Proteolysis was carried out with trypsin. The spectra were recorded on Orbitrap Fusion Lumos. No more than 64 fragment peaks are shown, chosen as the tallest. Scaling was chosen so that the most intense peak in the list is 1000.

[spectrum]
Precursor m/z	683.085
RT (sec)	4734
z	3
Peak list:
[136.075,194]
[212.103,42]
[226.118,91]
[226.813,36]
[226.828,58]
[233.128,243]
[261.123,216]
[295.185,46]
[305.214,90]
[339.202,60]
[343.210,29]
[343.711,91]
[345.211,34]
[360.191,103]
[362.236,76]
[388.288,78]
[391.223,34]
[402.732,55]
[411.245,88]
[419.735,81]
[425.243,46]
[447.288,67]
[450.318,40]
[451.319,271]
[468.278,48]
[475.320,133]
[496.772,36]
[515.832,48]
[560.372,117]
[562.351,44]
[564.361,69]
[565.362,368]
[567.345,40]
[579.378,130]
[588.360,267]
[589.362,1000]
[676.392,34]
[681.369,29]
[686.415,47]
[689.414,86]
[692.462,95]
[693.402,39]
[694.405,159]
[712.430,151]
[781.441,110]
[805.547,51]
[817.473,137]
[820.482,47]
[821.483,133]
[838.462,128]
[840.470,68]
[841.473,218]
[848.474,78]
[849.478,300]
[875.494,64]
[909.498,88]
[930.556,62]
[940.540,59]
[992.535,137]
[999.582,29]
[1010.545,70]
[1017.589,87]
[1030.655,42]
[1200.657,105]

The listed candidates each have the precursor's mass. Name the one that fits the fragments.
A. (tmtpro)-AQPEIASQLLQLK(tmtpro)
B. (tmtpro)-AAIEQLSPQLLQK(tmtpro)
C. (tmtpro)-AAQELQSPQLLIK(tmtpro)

Option: B; peptide: (tmtpro)-AAIEQLSPQLLQK(tmtpro). Looking at matched b and y ions, we get 3 for A, 12 for B and 3 for C.

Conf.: secure, 99%
Interpreted peaks:
- cleaved tag, 305.214
- b2, 447.288
- y1, 451.319
- y6^2, 515.832
- b3, 560.372
- y2-17, 562.351
- y2, 579.378
- b4, 689.414
- y3, 692.462
- y4, 805.547
- b5, 817.473
- b6, 930.556
- b7-18, 999.582
- b7, 1017.589
- y6, 1030.655
Probably mixed in: (tmtpro)-GINPYPYVFENK(tmtpro), charge 3, m/z 683.72; its peaks: b2 475.320, y2 565.362, b3 589.362, b4 686.415, y3 694.405, y4 841.473, b5 849.478, y5 940.540, y7 1200.657